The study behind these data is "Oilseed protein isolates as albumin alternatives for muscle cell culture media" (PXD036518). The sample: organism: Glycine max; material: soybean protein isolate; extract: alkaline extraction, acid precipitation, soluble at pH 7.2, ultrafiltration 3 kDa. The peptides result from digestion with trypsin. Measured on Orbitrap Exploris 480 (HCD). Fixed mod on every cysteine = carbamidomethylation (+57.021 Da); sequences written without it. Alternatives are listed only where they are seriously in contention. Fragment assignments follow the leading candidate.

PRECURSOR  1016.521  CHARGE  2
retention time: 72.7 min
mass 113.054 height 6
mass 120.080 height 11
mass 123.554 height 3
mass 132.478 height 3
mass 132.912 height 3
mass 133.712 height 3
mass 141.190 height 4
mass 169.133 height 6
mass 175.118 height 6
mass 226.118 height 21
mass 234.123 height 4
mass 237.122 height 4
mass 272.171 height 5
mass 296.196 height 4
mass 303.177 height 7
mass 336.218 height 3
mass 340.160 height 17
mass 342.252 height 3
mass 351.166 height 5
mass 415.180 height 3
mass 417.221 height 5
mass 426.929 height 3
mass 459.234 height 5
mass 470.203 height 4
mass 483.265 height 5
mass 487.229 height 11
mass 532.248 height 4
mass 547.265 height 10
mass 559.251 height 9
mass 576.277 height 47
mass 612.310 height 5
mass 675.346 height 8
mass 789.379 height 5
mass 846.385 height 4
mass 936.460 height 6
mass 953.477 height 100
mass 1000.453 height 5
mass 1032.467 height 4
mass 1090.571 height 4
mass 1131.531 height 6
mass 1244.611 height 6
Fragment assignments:
  237.122 y2 +FA
  351.166 y3 +N
  576.277 y5 +PQ
  675.346 y6 +V
  789.379 b7
  1032.467 b10 +EGG
  1131.531 b11 +V
  1244.611 b12 +L
  559.251 y5-NH3
  340.160 int. PQN
  415.180 int. DGEL
  487.229 int. PQNF
  120.080 imm(F)
Best hit: VFDGELQEGGVLIVPQNFA - fairly confident
Chemical formula: C93H142N22O29; Calculated monoisotopic mass: 2031.0313 Da; Cleavages seen: 8 of 18; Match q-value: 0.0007; Protein's organism: Glycine max; Residues the ladder does not order: V1-Q7, E8-G10, P15-Q16, F18-A19